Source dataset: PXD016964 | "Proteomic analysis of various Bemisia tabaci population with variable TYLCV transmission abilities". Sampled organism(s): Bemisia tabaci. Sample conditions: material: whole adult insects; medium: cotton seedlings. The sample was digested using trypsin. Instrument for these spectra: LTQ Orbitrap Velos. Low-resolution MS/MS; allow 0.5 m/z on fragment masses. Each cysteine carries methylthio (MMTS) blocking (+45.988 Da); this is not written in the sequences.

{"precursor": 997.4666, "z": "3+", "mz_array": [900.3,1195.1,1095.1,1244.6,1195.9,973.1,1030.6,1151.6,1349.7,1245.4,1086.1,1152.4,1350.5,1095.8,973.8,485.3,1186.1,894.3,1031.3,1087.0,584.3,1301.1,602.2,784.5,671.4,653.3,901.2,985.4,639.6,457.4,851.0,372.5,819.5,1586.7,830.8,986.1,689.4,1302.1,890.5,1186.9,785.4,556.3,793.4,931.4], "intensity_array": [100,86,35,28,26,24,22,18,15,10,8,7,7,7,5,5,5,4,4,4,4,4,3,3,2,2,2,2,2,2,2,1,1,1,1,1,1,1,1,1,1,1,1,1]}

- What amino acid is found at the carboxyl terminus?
  Lysine, symbol K.

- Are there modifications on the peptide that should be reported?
  Nope.

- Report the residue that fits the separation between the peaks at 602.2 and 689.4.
  Observed difference: 87.2. Matching residue: serine (S). Residue mass: 87.0.

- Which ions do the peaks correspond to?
  973.1: y16^2; 1030.6: y17^2 +D; 1095.1: y18^2 +E; 1151.6: y19^2 +I; 1195.1: y20^2 +S; 1244.6: y21^2 +V; 1301.1: y22^2 +I; 1349.7: y23^2 +P; 900.3: y23^3; 602.2: b5; 689.4: b6 +S; 1086.1: y18-H2O^2; 1186.1: y20-H2O^2; 485.3: b4-H2O; 584.3: b5-H2O; 671.4: b6-H2O

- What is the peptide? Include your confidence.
    EYPIVSIEDPFDQDHWEAWSNITAK [very strong, 99%]

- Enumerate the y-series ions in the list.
  y16, y17, y18, y19, y20, y21, y22 and y23.

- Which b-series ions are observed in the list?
  b5 and b6.

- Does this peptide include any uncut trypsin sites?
  It has none.